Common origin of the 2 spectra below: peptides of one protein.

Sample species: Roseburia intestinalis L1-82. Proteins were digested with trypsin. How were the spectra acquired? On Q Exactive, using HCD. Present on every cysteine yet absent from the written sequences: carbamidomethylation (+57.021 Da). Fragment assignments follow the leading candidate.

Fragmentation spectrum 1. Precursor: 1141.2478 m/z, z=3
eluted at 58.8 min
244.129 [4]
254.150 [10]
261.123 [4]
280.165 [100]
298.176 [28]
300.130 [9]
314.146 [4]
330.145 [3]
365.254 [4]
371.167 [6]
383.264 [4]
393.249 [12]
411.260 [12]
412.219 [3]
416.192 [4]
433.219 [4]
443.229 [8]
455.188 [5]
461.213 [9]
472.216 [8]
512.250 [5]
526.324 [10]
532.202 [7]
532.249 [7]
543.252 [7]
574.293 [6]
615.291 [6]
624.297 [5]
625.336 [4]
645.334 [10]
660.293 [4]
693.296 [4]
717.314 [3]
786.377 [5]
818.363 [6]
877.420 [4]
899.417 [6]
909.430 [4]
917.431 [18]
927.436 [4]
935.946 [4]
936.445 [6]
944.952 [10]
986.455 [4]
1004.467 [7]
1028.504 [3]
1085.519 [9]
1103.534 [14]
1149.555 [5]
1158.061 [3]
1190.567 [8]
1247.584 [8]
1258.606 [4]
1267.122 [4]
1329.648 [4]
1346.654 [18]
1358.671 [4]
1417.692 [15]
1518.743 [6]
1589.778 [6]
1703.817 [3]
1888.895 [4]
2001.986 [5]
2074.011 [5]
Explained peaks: 526.32 -> y5+; 532.20 -> b6+; 660.29 -> b7+; 717.31 -> b8+; 818.36 -> b9+; 917.43 -> b10+; 1004.47 -> b11+; 1103.53 -> b12+; 1190.57 -> b13+; 1247.58 -> b14+; 624.30 -> b14++; 1346.65 -> b15+; 1417.69 -> b16+; 1518.74 -> b17+; 1589.78 -> b18+; 1703.82 -> b19+; 909.43 -> b20++; 1888.90 -> b21+; 944.95 -> b21++; 2001.99 -> b22+; 1158.06 -> b27++; 1267.12 -> b29++; 411.26 -> y4-H2O+; 899.42 -> b10-H2O+; 986.46 -> b11-H2O+; 1085.52 -> b12-H2O+; 615.29 -> b14-H2O++; 935.95 -> b21-H2O++; 936.45 -> b21-NH3++; 1028.50 -> b23-NH3++; 1149.56 -> b27-NH3++; 1258.61 -> b29-NH3++; 1358.67 -> b31-NH3++; 244.13 -> DK internal; 261.12 -> YP internal; 280.17 -> PVT-H2O internal; 298.18 -> PVT internal; 300.13 -> ANN internal; 371.17 -> ANNA internal
Top candidate: TGNSGDKGTVSVSGVATANNALAGGGAFAISYPVTLP
Reliability: confident
Lower-ranked matches: n/a

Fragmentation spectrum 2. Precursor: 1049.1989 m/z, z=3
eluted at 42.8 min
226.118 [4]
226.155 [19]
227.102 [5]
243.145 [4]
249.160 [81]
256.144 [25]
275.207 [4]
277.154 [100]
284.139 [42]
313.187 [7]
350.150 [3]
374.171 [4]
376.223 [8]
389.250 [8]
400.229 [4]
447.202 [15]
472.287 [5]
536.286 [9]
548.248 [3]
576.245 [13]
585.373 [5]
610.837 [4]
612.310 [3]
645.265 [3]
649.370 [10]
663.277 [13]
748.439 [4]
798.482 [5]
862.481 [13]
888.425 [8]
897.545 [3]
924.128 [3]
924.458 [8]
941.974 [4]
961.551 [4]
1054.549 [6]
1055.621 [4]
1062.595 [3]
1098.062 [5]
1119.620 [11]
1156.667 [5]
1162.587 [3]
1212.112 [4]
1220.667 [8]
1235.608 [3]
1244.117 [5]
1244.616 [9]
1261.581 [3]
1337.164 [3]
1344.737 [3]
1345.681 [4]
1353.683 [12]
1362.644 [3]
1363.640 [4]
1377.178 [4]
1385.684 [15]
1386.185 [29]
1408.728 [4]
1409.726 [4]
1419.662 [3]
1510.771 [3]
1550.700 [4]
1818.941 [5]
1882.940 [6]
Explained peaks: 275.21 -> y2+; 389.25 -> y3+; 536.29 -> y4+; 649.37 -> y5+; 748.44 -> y6+; 862.48 -> y7+; 961.55 -> y8+; 1062.60 -> y9+; 1119.62 -> y10+; 1220.67 -> y11+; 610.84 -> y11++; 1408.73 -> y13+; 1882.94 -> y17+; 941.97 -> y17++; 1054.55 -> y19++; 1098.06 -> y20++; 1162.59 -> y21++; 1244.12 -> y22++; 1337.16 -> y23++; 1385.68 -> y24++; 924.13 -> y24+++; 277.15 -> b2+; 376.22 -> b3+; 472.29 -> y4-CH4SO+; 585.37 -> y5-CH4SO+; 798.48 -> y7-CH4SO+; 897.55 -> y8-CH4SO+; 1055.62 -> y10-CH4SO+; 1156.67 -> y11-CH4SO+; 1344.74 -> y13-CH4SO+; 1818.94 -> y17-CH4SO+; 1212.11 -> y22-CH4SO++; 1235.61 -> y22-NH3++; 1353.68 -> y24-CH4SO++; 1377.18 -> y24-NH3++; 249.16 -> a2+; 226.16 -> PK internal; 227.10 -> PE internal; 243.15 -> NK internal; 256.14 -> PW-CO internal; 284.14 -> PW internal; 313.19 -> SPK internal; 350.15 -> WY internal; 374.17 -> PEF internal; 447.20 -> PWY internal; 576.25 -> PWYE internal; 663.28 -> PWYES internal; 924.46 -> y24+++ isotope; 1244.62 -> y22++ isotope; 1386.19 -> y24++ isotope; 1409.73 -> y13+ isotope
Top candidate: LYVPWYESPKPEFTGMTGTVNVLM(ox)NKK
Reliability: confident
Lower-ranked matches: n/a

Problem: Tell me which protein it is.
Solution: Uncharacterized protein (RIL182_01434, C7GGY8).

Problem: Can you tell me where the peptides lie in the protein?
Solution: LYVPWYESPKPEFTGMTGTVNVLMNKK (88-114), TGNSGDKGTVSVSGVATANNALAGGGAFAISYPVTLP (139-175).

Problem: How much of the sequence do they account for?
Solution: Of 175 residues, they cover 64 (37%).